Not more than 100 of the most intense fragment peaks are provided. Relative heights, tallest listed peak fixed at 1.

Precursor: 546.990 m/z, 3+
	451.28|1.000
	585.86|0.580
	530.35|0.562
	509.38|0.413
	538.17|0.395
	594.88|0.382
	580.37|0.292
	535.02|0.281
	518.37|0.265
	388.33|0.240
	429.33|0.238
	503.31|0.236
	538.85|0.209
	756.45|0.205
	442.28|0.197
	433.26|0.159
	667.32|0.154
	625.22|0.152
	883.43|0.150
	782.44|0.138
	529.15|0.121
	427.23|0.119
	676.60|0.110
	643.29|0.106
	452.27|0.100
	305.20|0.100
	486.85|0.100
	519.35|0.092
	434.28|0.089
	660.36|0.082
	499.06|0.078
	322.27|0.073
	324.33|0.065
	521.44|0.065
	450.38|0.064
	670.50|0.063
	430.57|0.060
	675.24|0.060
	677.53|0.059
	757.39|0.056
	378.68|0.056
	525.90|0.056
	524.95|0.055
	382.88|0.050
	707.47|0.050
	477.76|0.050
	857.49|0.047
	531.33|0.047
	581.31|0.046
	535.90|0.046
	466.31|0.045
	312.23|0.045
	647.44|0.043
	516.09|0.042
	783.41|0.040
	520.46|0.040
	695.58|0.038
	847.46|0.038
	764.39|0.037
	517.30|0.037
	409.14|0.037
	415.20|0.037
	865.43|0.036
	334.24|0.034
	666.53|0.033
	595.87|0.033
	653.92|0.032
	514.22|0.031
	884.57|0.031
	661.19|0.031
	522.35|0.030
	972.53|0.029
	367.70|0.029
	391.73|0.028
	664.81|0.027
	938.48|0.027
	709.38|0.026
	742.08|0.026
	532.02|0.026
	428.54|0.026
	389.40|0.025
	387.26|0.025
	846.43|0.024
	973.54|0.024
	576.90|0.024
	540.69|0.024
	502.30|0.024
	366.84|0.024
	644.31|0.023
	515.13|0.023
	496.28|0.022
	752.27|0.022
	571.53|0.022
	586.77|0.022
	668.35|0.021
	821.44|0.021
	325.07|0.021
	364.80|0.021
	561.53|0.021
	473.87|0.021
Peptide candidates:
1. (ac)-AK(tmtpro)PLTDSEK(tmtpro) (confidence 0.99)
Theoretical neutral mass: 1637.9485 Da
Explained intensity: 54%
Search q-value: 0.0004
Protein match: Glycogen phosphorylase, brain form (PYGB, P11216)
Position in protein: 2-10
Species: Homo sapiens
Neutral mass: 1637.948 Da
Fragment assignments:
429.33	b5 2+
433.26	y1-H2O or y5-H2O 2+
442.28	y5 2+
451.28	y1
452.27	y1 M+1
486.85	b6 2+
509.38	y8 3+
518.37	a2
530.35	b7 2+
580.37	y2
581.31	y2 M+1
585.86	b8-H2O 2+
594.88	b8 2+
643.29	b3
644.31	b3 M+1
667.32	y3
668.35	y3 M+1
756.45	b4
757.39	b4 M+1
782.44	y4
783.41	y4 M+1
857.49	b5
883.43	y5
884.57	y5 M+1
972.53	b6

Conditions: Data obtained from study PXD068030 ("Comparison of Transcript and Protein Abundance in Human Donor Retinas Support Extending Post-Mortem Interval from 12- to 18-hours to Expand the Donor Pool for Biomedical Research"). Organism: Homo sapiens. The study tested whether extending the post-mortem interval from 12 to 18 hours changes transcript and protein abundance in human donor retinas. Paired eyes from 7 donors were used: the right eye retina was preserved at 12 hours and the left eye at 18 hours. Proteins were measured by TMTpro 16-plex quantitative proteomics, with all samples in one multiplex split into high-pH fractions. The protease here was trypsin. The fragmentation method was CID, and the measurements were made on Orbitrap Eclipse. The fragment scans are low resolution (about ±0.5 m/z).